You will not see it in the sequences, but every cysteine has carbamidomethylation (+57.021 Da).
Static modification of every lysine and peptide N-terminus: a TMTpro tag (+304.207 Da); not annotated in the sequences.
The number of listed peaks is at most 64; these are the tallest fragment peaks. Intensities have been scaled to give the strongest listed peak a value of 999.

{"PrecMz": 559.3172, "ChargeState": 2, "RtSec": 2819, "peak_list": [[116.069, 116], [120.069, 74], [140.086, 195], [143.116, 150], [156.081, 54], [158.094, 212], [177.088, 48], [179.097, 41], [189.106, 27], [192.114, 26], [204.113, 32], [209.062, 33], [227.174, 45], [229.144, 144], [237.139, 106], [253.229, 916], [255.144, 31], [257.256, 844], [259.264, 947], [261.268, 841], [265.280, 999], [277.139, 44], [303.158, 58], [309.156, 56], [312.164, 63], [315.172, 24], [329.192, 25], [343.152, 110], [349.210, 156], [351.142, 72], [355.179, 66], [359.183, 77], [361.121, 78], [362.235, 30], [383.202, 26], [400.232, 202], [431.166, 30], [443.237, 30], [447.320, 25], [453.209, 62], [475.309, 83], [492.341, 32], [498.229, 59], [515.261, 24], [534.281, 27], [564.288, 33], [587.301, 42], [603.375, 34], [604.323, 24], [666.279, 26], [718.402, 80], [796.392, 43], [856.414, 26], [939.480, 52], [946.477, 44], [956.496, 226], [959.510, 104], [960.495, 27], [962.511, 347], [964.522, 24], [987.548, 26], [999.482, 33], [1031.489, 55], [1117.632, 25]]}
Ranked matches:
1. GLQDAGPR (0.90)
Modifications: only the fixed ones
Molecular formula: C41[13C]7H81N13[15N]2O15
Calculated monoisotopic mass: 1116.6212 Da
Explained intensity: 10%
Bond coverage: 4 of 7
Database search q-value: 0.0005
Source protein: Neuronal pentraxin receptor isoform X2 (Nptxr, A0A9J7FHX9)
Measured neutral mass: 1116.620 Da
Assignments:
- y1-NH3, 158.094
- y2-NH3, 255.144
- y3-NH3, 312.164
- y3, 329.192
- b1, 362.235
- y4-NH3, 383.202
- y4, 400.232
- a2, 447.320
- y5-NH3, 498.229
- y5, 515.261
- b3, 603.375
- b4, 718.402
- precursor, 1117.632

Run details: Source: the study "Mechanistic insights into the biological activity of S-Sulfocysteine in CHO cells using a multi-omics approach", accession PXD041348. Taxon: Cricetulus griseus. Experimental condition: run type: fraction series; strain: CHO-K1 GS; material: cells; extract: tryptic peptides, high pH reversed-phase fraction; fraction: fraction 2. Proteolysis: trypsin. Instrument used: timsTOF Pro.